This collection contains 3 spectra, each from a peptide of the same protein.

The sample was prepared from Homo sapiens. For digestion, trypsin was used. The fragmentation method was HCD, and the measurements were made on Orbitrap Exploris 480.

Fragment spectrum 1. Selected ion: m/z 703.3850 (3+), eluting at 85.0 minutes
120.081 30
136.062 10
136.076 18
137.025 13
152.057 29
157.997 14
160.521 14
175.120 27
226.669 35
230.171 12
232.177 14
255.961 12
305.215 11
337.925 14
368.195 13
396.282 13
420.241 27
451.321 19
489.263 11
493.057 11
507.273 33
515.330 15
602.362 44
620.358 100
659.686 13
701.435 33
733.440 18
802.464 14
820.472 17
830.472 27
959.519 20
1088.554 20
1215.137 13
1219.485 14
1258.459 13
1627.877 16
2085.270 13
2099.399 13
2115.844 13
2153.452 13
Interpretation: (+304.21)-N(+0.98)SLISSLEEEVSILNR, almost certain, 99%
Fragment annotation:
120.081 30 unknown
136.062 10 unknown
136.076 18 unknown
137.025 13 unknown
152.057 29 unknown
157.997 14 unknown
160.521 14 unknown
175.120 27 y1
226.669 35 unknown
230.171 12 unknown
232.177 14 unknown
255.961 12 unknown
305.215 11 intact tag
337.925 14 unknown
368.195 13 unknown
396.282 13 unknown
420.241 27 b1
451.321 19 unknown
489.263 11 b2-H2O
493.057 11 unknown
507.273 33 b2
515.330 15 y4
602.362 44 y5
620.358 100 b3
659.686 13 unknown
701.435 33 y6
733.440 18 b4
802.464 14 b5-H2O
820.472 17 b5
830.472 27 y7
959.519 20 y8
1088.554 20 y9
1215.137 13 unknown
1219.485 14 unknown
1258.459 13 unknown
1627.877 16 unknown
2085.270 13 unknown
2099.399 13 unknown
2115.844 13 unknown
2153.452 13 unknown

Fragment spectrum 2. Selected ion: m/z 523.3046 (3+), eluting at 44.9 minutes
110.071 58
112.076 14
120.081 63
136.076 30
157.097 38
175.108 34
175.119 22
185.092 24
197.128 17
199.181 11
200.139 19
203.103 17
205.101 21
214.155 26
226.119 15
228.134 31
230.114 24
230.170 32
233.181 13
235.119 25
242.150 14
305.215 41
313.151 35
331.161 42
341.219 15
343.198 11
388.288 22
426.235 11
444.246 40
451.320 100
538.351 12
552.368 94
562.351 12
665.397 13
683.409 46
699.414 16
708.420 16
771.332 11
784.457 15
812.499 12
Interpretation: TTQIINITMTK(+304.21), almost certain, 99%
Fragment annotation:
110.071 58 unknown
112.076 14 unknown
120.081 63 unknown
136.076 30 unknown
157.097 38 unknown
175.108 34 a2
175.119 22 unknown
185.092 24 b2-H2O
197.128 17 unknown
199.181 11 unknown
200.139 19 int(IN-CO)
203.103 17 b2
205.101 21 unknown
214.155 26 int(QI-CO)
226.119 15 unknown
228.134 31 int(IN)
230.114 24 int(TQ)
230.170 32 unknown
233.181 13 unknown
235.119 25 unknown
242.150 14 int(QI)
305.215 41 intact tag
313.151 35 b3-H2O
331.161 42 b3
341.219 15 int(IIN)
343.198 11 int(TQI)
388.288 22 unknown
426.235 11 b4-H2O
444.246 40 b4
451.320 100 y1
538.351 12 unknown
552.368 94 y2
562.351 12 unknown
665.397 13 y3-H2O
683.409 46 y3
699.414 16 unknown
708.420 16 unknown
771.332 11 unknown
784.457 15 b7
812.499 12 unknown

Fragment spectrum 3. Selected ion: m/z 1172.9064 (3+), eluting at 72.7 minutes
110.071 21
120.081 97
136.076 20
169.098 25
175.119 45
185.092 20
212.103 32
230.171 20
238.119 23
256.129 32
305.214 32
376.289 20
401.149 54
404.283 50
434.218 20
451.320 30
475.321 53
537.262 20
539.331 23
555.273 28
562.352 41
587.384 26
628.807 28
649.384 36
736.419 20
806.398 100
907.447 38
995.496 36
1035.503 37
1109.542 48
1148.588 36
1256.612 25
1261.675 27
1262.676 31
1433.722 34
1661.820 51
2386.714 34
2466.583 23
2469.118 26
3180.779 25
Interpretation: (+304.21)-VASSSSGN(+0.98)NFLSGSPASPMGDILQTPQFQMR, highly likely, 95%
Fragment annotation:
110.071 21 unknown
120.081 97 immonium F
136.076 20 unknown
169.098 25 int(PA)
175.119 45 y1
185.092 20 int(SP)
212.103 32 unknown
230.171 20 unknown
238.119 23 int(SPA-H2O)
256.129 32 int(SPA)
305.214 32 intact tag
376.289 20 a1
401.149 54 int(PMGD)
404.283 50 b1
434.218 20 y3
451.320 30 unknown
475.321 53 b2
537.262 20 unknown
539.331 23 unknown
555.273 28 unknown
562.352 41 b3
587.384 26 unknown
628.807 28 unknown
649.384 36 b4
736.419 20 b5
806.398 100 y6
907.447 38 y7
995.496 36 b8
1035.503 37 y8
1109.542 48 b9
1148.588 36 y9
1256.612 25 b10
1261.675 27 y10
1262.676 31 y10 M+1
1433.722 34 y12
1661.820 51 y14
2386.714 34 unknown
2466.583 23 unknown
2469.118 26 unknown
3180.779 25 unknown

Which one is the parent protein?
Nuclear mitotic apparatus protein 1 (NUMA1, Q14980).